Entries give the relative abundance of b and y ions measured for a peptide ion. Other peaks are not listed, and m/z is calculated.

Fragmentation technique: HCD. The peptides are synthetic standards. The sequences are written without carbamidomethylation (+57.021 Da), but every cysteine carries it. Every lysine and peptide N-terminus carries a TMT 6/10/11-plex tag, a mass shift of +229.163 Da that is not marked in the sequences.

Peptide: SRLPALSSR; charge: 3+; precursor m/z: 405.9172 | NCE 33
175.119	285	y1
237.155	999	b2++
293.697	143	b3++
315.682	357	y6++
349.183	428	y3
377.742	143	b5++
434.284	214	b6++
462.267	500	y4
477.800	285	b7++
521.316	285	b8++
533.304	357	y5
630.357	500	y6
743.441	71	y7

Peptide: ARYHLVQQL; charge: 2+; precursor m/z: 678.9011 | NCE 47
132.102	140	y1
260.160	20	y2
301.207	120	b1
379.219	999	b4++
435.761	420	b5++
457.308	210	b2
485.295	130	b6++
549.325	60	b7++
620.372	130	b3
757.431	280	b4
870.515	70	b5
969.583	20	b6

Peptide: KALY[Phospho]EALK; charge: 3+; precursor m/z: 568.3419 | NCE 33
294.218	829	b1++
329.736	999	b2++
376.276	969	y1
386.278	979	b3++
489.360	500	y2
507.793	709	b4++
560.397	669	y3
572.314	929	b5++
587.428	90	b1
607.833	829	b6++
664.375	440	b7++
689.440	410	y4
932.469	340	y5
1045.553	290	y6
1116.590	210	y7

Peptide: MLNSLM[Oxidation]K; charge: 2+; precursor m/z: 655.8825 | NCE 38
361.211	999	b1
362.217	110	y4++
376.276	460	y1
474.295	380	b2
523.311	50	y2
588.338	280	b3
636.395	20	y3
675.370	220	b4
723.427	30	y4
788.454	180	b5
837.470	30	y5
935.489	20	b6
950.554	30	y6

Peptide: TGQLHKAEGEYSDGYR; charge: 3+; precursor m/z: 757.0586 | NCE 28
175.119	390	y1
331.218	80	b1
383.724	20	b5++
388.239	50	b2
395.204	999	y3
510.231	30	y4
516.298	260	b3
562.353	200	b6++
597.263	30	y5
597.872	70	b7++
629.382	220	b4
662.393	170	b8++
690.904	50	b9++
752.367	90	y11++
755.425	150	b10++
760.326	110	y6
766.441	130	b5
820.897	100	y12++
836.957	20	b11++
877.439	70	y13++
880.473	30	b12++
937.986	390	b13++
941.468	30	y14++
946.390	200	y8
966.497	100	b14++
969.979	90	y15++
1048.028	170	b15++
1075.433	90	y9
1146.470	210	y10
1503.728	40	y11

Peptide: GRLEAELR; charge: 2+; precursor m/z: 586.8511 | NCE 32
175.119	360	y1
287.192	10	b1
288.203	999	y2
378.732	20	b5++
443.253	30	b6++
443.759	30	y7++
488.283	130	y4
499.795	50	b7++
617.325	10	y5
685.419	120	b4
730.409	60	y6
756.457	70	b5
885.499	719	b6
886.510	340	y7
998.583	150	b7

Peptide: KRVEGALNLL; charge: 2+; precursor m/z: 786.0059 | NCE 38
132.102	40	y1
245.186	50	y2
514.834	60	b5++
550.353	160	b6++
587.428	40	b1
606.895	160	b7++
663.917	999	b8++
720.459	270	b9++
971.640	40	b4
1099.699	30	b6
1212.783	30	b7
1326.826	60	b8

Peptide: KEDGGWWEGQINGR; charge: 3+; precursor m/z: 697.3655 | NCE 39
175.119	330	y1
232.140	120	y2
294.218	40	b1++
346.183	170	y3
358.739	120	b2++
416.252	999	b3++
444.763	120	b4++
459.267	250	y4
473.274	330	b5++
566.314	380	b6++
587.326	50	y5
587.428	60	b1
644.347	589	y6
659.353	210	b7++
723.875	130	b8++
752.385	110	b9++
773.390	330	y7
816.415	70	b10++
831.498	90	b3
945.541	110	b5
958.489	80	b13++
959.469	240	y8
1131.620	70	b6
1202.570	20	y10
1259.592	130	y11

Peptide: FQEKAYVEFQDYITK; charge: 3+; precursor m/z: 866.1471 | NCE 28
376.276	270	y1
377.239	80	b1
477.323	619	y2
496.302	110	b4++
505.297	40	b2
531.821	180	b5++
590.407	310	y3
613.353	490	b6++
634.340	90	b3
662.887	460	b7++
727.408	829	b8++
753.471	539	y4
800.942	400	b9++
864.972	500	b10++
868.498	380	y5
922.485	999	b11++
982.051	70	y12++
996.556	180	y6
1004.017	310	b12++
1046.572	40	y13++
1060.559	220	b13++
1110.601	70	y14++
1111.083	100	b14++
1143.625	130	y7
1225.698	30	b6
1272.667	120	y8
1324.767	30	b7
1371.736	30	y9
1453.809	30	b8
1534.799	20	y10

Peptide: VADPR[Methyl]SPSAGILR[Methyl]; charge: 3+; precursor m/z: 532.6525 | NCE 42
189.135	310	y1
302.219	10	y2
329.239	190	b1
364.227	20	y7++
400.276	180	b2
472.324	30	y4
492.801	10	y9++
515.303	999	b3
541.327	599	y10++
543.361	30	y5
630.393	50	y6
727.446	150	y7
814.478	120	y8

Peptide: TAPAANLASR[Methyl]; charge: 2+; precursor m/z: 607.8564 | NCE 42
189.135	879	y1
276.167	90	y2
331.218	999	b1
347.204	60	y3
402.255	809	b2
407.233	40	y8++
460.288	90	y4
499.308	30	b3
570.345	460	b4
574.331	120	y5
641.382	440	b5
645.368	110	y6
716.405	110	y7
755.425	909	b6
813.458	799	y8
868.509	200	b7
884.495	340	y9
939.546	110	b8
1026.578	70	b9

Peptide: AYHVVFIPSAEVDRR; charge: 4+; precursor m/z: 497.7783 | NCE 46
166.114	110	y2++
175.119	390	y1
273.161	30	y4++
301.168	519	b3++
301.207	649	b1
331.220	200	y2
350.703	150	b4++
373.201	20	y6++
400.237	50	b5++
416.717	50	y7++
464.271	999	b2
465.244	250	y8++
473.771	10	b6++
521.786	20	y9++
595.320	20	y10++
601.330	380	b3
700.398	30	b4
799.466	10	b5
832.427	10	y7
929.480	20	y8

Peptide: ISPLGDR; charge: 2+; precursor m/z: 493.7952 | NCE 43
175.119	999	y1
290.146	40	y2
343.254	440	b1
347.167	60	y3
430.286	779	b2
460.251	30	y4
527.339	30	b3
557.304	320	y5
640.423	110	b4
644.336	230	y6
697.445	60	b5
812.472	150	b6

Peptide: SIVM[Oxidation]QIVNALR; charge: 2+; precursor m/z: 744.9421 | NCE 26
175.119	999	y1
288.203	120	y2
317.202	506	b1
359.240	133	y3
430.286	693	b2
473.283	173	y4
529.355	626	b3
572.352	226	y5
676.390	240	b4
685.436	200	y6
804.449	200	b5
813.494	160	y7
917.533	373	b6
960.530	400	y8
1016.601	426	b7
1059.598	480	y9
1130.644	173	b8
1172.682	320	y10
1201.681	240	b9
1314.765	506	b10